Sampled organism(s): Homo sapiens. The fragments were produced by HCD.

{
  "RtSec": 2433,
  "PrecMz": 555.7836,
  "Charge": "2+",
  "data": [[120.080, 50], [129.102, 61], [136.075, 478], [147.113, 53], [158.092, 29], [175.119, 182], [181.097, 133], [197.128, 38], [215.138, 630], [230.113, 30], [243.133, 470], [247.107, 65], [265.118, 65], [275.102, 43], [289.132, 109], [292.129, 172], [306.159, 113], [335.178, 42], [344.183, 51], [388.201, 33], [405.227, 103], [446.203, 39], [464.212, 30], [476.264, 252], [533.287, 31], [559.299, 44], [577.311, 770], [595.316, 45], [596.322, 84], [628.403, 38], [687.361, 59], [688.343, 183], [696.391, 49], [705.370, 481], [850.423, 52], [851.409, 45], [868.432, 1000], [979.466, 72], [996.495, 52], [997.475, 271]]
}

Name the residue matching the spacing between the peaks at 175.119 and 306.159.
The peaks are 131.040 apart, matching methionine (M) with residue mass 131.040.

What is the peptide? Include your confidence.
  LEYQTAVMR - high

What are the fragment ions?
868.432 y7
577.311 y5
215.138 a2
705.370 y6
136.075 imm(Y)
243.133 b2
997.475 y8
476.264 y4
175.119 y1
292.129 internal YQ
306.159 y2
289.132 y2-NH3
405.227 y3
979.466 y8-H2O
687.361 y6-H2O
850.423 y7-H2O
344.183 y6-H2O^2+
851.409 y7-NH3
559.299 y5-H2O
388.201 y3-NH3
230.113 internal QT
464.212 internal YQTA
158.092 y1-NH3